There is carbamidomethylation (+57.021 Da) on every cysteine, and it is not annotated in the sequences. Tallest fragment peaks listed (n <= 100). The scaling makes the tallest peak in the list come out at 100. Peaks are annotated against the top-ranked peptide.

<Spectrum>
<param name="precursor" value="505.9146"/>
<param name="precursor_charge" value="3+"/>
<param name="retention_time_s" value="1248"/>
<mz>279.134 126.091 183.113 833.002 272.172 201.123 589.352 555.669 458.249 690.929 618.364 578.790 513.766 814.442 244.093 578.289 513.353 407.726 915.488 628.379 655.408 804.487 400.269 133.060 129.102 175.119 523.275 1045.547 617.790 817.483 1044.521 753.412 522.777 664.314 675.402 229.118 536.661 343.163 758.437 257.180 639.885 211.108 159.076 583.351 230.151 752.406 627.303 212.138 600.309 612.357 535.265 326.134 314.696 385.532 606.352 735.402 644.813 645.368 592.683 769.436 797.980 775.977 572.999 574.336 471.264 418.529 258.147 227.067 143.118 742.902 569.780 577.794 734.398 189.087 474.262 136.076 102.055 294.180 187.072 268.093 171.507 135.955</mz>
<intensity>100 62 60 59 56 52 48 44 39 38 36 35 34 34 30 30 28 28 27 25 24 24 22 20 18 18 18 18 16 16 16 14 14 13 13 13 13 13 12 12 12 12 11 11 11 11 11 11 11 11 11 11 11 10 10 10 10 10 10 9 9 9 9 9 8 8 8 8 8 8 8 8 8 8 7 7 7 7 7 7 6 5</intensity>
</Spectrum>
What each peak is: 175.119 y1 | 272.172 y2 | 400.269 y3 | 513.353 y4 | 257.180 y4++ | 628.379 y5 | 314.696 y5++ | 814.442 y7 | 407.726 y7++ | 915.488 y8 | 458.249 y8++ | 1044.521 y9 | 522.777 y9++ | 229.118 b2 | 513.766 y9-H2O++ | 577.794 y10-H2O++ | 578.289 y10-NH3++ | 211.108 b2-H2O | 326.134 b3-H2O | 102.055 a1 | 201.123 a2 | 343.163 int VDQ | 523.275 y9++ isotope | 578.790 y10-NH3++ isotope
Peptide: EVDQETGEDLKPR, secure
Precursor error: +0.5 ppm
Share of listed intensity explained: 36%
Bond coverage: 9 of 12
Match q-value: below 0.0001
Organism: Toxoplasma gondii
Stretches of unproven order: E1-V2, D3-Q4, G7-E8

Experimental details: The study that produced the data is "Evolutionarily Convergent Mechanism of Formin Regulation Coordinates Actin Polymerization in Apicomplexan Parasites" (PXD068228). Taxon: Toxoplasma gondii ME49. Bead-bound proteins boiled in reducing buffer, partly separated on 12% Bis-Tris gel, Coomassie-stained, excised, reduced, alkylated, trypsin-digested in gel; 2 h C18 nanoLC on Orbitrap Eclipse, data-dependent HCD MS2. The sample was digested using trypsin. Source instrument: Orbitrap Eclipse.